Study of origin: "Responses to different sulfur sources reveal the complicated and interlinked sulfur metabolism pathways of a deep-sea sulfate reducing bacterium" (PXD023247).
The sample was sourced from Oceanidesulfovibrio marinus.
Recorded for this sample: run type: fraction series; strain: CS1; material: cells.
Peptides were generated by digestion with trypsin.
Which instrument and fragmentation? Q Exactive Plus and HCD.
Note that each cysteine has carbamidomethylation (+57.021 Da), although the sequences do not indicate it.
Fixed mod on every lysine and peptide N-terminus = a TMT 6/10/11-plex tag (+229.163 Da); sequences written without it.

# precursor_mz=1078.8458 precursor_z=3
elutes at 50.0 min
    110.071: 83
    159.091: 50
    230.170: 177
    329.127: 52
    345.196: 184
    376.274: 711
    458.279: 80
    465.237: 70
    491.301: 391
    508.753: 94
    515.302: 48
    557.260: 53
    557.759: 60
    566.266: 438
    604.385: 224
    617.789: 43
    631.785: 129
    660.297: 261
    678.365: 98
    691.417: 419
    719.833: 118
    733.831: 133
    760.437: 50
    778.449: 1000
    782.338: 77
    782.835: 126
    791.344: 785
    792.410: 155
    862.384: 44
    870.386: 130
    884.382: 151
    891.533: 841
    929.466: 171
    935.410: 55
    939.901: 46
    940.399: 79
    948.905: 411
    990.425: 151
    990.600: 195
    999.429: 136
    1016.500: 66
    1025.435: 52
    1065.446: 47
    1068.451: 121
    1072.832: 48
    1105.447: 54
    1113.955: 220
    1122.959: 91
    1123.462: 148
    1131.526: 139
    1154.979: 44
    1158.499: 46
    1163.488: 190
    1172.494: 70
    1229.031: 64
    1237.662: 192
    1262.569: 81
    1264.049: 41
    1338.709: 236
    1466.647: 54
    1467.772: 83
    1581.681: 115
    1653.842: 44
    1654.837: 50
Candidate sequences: {"DIGYNHSDMGFDWETCSVISSIDK": 0.99}
Molecular formula: C135[13C]8H214N32[15N]2O47S2; Monoisotopic mass: 3233.5051 Da; Bonds covered: 22 of 23; Protein: S-adenosylmethionine synthase (metK, A0A6P1ZJX8); Location: 79-102; Protein's organism: Oceanidesulfovibrio marinus; Order not shown by the fragments: C16-S17
Annotation:
ion	m/z
Imm-H	110.071
Imm-W	159.091
cleaved tag	230.170
b1	345.196
y1	376.274
b2	458.279
b6²⁺	465.237
y2	491.301
b7²⁺	508.753
b3	515.302
b8-H2O²⁺	557.260
b8-H2O²⁺+i	557.759
b8²⁺	566.266
y3	604.385
b9²⁺	631.785
b10²⁺	660.297
b4	678.365
y4	691.417
b11²⁺	733.831
y5-H2O	760.437
y5	778.449
b12-H2O²⁺	782.338
b12-NH3²⁺	782.835
b12²⁺	791.344
b5	792.410
b13²⁺	884.382
y6	891.533
b6	929.466
b14-H2O²⁺	939.901
b14-NH3²⁺	940.399
b14²⁺	948.905
b15-H2O²⁺	990.425
y7	990.600
b15²⁺	999.429
b7	1016.500
precursor-H2O³⁺	1072.832
b17-H2O²⁺	1113.955
b17²⁺	1122.959
b17²⁺+i	1123.462
b8	1131.526
b18-H2O²⁺	1163.488
b18²⁺	1172.494
b19²⁺	1229.031
y9	1237.662
b9	1262.569
b20-NH3²⁺	1264.049
y10	1338.709
b11	1466.647
b12	1581.681
y12	1653.842
y12+i	1654.837